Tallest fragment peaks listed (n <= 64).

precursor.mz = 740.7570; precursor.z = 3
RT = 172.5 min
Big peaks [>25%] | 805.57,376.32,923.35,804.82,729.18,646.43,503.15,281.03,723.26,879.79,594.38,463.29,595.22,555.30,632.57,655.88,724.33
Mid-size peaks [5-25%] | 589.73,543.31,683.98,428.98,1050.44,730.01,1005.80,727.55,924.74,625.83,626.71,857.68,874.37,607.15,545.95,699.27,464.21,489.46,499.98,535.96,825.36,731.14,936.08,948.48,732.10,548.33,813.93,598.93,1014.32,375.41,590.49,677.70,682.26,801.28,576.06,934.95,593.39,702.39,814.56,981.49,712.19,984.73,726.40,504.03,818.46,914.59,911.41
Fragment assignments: [(376.32, "y1"), (463.29, "y2"), (464.21, "y2 13C"), (543.31, "b3"), (555.30, "b8(2+)"), (594.38, "y3"), (598.93, "b9(2+)"), (646.43, "b10-H2O(2+)"), (723.26, "y4"), (813.93, "b13(2+)"), (879.79, "b14(2+)"), (911.41, "y6"), (923.35, "b15(2+)")]
Interpretation: [+229.1629]-LSIPQIVESISTEMSK[+229.1629]
Est. probability: 0.90
Alternatives: none in contention
Modified residues: a TMT 6/10/11-plex tag on the N-terminus and a TMT 6/10/11-plex tag on K16
Chemical formula: C92[13C]8H172N20[15N]2O31S
Calculated mass: 2219.2489 Da
Precursor error: +0.1 ppm
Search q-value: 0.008
Protein: V-type proton ATPase subunit C (PAPYR_2569, A0ABQ8USQ3)
Protein positions: 109-124
Observed mass: 2219.249 Da

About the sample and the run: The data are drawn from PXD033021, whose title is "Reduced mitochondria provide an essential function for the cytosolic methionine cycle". Sample from Paratrimastix pyriformis. The proteins underwent trypsin digestion. Spectra were recorded on Orbitrap Fusion using CID fragmentation. Fragment m/z values are accurate only to about 0.5.